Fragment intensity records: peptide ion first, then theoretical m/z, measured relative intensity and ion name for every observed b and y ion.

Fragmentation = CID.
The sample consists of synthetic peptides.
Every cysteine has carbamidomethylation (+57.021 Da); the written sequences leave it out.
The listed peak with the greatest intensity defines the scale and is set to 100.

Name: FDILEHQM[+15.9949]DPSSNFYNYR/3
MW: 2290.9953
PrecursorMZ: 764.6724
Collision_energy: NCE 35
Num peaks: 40
263.1026 7 b2
338.1823 8 y2
376.1867 9 b3
381.6821 3 y5^2+
438.7036 2 y6^2+
442.2191 3 b7^2+
452.2252 12 y3
482.2196 2 y7^2+
489.2708 5 b4
515.7368 6 b8^2+
525.7356 3 y8^2+
573.2502 29 b9^2+
574.2620 100 y9^2+
615.2885 66 y4
618.3134 9 b5
621.7766 4 b10^2+
631.7755 20 y10^2+
665.2926 23 b11^2+
705.2932 7 y11^2+
708.8087 22 b12^2+
755.3723 53 b6
837.8519 18 y13^2+
839.3643 44 b14^2+
876.3999 23 y6
883.4308 9 b7
902.3732 19 y14^2+
920.8960 8 b15^2+
958.9152 44 y15^2+
963.4319 27 y7
977.9174 11 b16^2+
1015.4573 34 y16^2+
1030.4662 9 b8
1050.4640 9 y8
1059.4491 5 b17^2+
1072.9707 7 y17^2+
1145.4932 57 b9
1147.5167 30 y9
1262.5437 6 y10
1329.5780 4 b11
1409.5791 2 y11

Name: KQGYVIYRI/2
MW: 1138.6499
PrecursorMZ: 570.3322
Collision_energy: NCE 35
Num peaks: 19
239.1264 11 b4^2+
257.1608 6 b2
288.2030 2 y2
314.1823 4 b3
332.2130 2 y5^2+
413.7447 2 y6^2+
426.7343 3 b7^2+
442.2554 17 y7^2+
451.2664 19 y3
477.2456 7 b4
504.7849 34 b8^2+
506.2847 17 y8^2+
564.3504 21 y4
663.4188 21 y5
689.3981 7 b6
826.4822 13 y6
852.4614 4 b7
883.5036 81 y7
1011.5622 100 y8

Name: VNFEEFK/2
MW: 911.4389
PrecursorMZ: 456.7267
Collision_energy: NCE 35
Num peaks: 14
147.1128 3 y1
214.1186 30 b2
276.6368 1 y4^2+
294.1812 15 y2
350.1711 3 y5^2+
361.1870 7 b3
407.1925 2 y6^2+
423.2238 9 y3
490.2296 2 b4
552.2664 15 y4
619.2722 6 b5
699.3348 100 y5
766.3406 2 b6
813.3777 22 y6

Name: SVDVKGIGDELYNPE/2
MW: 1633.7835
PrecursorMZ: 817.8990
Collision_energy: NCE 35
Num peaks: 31
245.1132 28 y2
302.1347 3 b3
359.1561 14 y3
401.2031 5 b4
522.2195 5 y4
529.2980 3 b5
557.2930 2 b11^2+
586.3195 3 b6
617.8011 3 y11^2+
635.3035 6 y5
638.8246 2 b12^2+
667.3353 5 y12^2+
695.8461 9 b13^2+
699.4036 29 b7
724.8488 11 y13^2+
744.3724 16 b14^2+
756.4250 8 b8
764.3461 12 y6
774.3831 5 y14^2+
871.4520 9 b9
879.3730 4 y7
936.3945 21 y8
1000.4946 10 b10
1049.4786 3 y9
1106.5000 16 y10
1113.5786 16 b11
1234.5950 8 y11
1276.6420 43 b12
1333.6635 3 y12
1390.6849 100 b13
1448.6903 2 y13

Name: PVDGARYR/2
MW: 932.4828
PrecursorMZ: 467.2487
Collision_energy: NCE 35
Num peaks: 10
175.1190 4 y1
197.1284 3 b2
312.1554 100 b3
338.1823 4 y2
369.1768 7 b4
418.7223 4 y7^2+
596.3151 2 b6
622.3420 6 y5
737.3689 4 y6
759.3784 3 b7

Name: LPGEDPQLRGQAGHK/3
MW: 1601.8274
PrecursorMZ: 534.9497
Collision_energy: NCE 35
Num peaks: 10
211.1441 2 b2
497.7807 100 y9^2+
512.2351 17 b5
546.3071 29 y10^2+
603.8206 5 y11^2+
668.3419 4 y12^2+
696.8525 38 y13^2+
728.8682 5 b14^2+
737.3464 4 b7
745.3790 21 y14^2+

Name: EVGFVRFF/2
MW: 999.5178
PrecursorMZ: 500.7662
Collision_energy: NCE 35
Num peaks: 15
166.0863 18 y1
229.1183 7 b2
313.1547 15 y2
358.2000 2 y5^2+
386.7107 53 y6^2+
418.2267 8 b7^2+
433.2082 5 b4
436.2449 2 y7^2+
469.2558 62 y3
532.2766 3 b5
568.3242 100 y4
688.3777 3 b6
715.3926 3 y5
772.4141 29 y6
835.4461 6 b7